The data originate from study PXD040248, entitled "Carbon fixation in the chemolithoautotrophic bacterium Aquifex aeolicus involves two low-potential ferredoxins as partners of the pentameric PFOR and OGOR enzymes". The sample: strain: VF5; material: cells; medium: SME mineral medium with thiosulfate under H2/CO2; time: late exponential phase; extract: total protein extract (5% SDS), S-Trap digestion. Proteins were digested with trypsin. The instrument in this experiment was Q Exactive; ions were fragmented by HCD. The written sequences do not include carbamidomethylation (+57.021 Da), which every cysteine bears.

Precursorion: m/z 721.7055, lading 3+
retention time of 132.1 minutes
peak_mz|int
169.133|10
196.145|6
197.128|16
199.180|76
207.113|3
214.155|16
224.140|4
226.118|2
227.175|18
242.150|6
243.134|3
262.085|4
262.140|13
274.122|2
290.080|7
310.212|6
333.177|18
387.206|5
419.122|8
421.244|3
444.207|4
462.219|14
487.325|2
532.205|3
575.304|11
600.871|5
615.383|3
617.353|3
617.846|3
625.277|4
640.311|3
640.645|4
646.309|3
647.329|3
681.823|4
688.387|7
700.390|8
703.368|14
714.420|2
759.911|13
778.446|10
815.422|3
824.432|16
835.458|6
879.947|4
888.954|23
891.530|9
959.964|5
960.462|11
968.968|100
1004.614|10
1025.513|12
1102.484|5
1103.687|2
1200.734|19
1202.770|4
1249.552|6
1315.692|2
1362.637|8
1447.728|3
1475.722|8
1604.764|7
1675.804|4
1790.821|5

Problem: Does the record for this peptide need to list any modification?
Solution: No, there is none to report.

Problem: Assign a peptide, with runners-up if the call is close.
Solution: LICEELGDRELFLLEADK
Chance of being right: 99%

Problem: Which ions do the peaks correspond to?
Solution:
968.97: y16 2+
199.18: a2
888.95: y15 2+
333.18: y3
227.18: b2
824.43: y14 2+
703.37: y12 2+
462.22: y4
262.14: y2
759.91: y13 2+
1025.51: y17 2+
575.30: y5
960.46: y16-NH3 2+
419.12: int. CEE
1475.72: b12
290.08: int. CE
688.39: y6
835.46: y7
387.21: b3
959.96: y16-H2O 2+
879.95: y15-H2O 2+
262.09: int. CE-CO
444.21: y4-H2O
243.13: int. EL
532.21: int. ICEE
815.42: y14-H2O 2+
1447.73: a12
274.12: int. IC
Probable co-eluting peptide: QLPVILYQIQVK (2+), giving b2 242.15, y4 487.33, y5 615.38, y6 778.45, y7 891.53, y8 1004.61, y9 1103.69, y10 1200.73